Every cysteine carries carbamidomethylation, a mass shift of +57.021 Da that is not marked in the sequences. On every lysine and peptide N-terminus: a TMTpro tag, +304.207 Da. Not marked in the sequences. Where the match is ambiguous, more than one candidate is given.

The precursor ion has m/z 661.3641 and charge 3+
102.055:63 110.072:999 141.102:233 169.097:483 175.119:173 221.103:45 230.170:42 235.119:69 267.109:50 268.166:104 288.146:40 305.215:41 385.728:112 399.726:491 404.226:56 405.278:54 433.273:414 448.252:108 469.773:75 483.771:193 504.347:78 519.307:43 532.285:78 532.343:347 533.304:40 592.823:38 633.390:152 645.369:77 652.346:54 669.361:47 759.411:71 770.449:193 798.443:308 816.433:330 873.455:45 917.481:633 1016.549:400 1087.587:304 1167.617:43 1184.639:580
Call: QVEHPAVTGNLQTQR
Assignment confidence: near certain, 99%
Modified residues: only the fixed ones
Formula: C78[13C]7H141N25[15N]2O27
Calculated monoisotopic mass: 1981.0666 Da
Explained intensity: 95%
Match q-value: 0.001
Protein match: Cell adhesion molecule 1 (CADM1, Q9BY67)
Taxon: Homo sapiens
Measured neutral mass: 1981.070 Da
Fragment matches: y1 (175.119), y3 (404.226), y4 (532.285), y5 (645.369), y6 (759.411), y7 (816.433), y8 (917.481), y9 (1016.549), y10 (1087.587), y11 (1184.639), y11++ (592.823), b1 (433.273), b2 (532.343), b4 (798.443), b4++ (399.726), b5++ (448.252), b6++ (483.771), b7++ (533.304), b10++ (669.361), y11-NH3 (1167.617), y12-H2O++ (652.346), a1 (405.278), a2 (504.347), a3 (633.390), a4 (770.449), PA-CO internal (141.102), PA internal (169.097), HP internal (235.119), EH internal (267.109), PAV internal (268.166), E immonium (102.055), H immonium (110.072), tag ion (305.215)

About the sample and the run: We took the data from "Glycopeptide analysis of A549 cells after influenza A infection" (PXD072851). Conditions of this sample: organism: Homo sapiens; influenza A virus; strain: A549; material: cells; fraction: F13. Peptides were produced with trypsin as the protease. MS2 fragmentation method: HCD.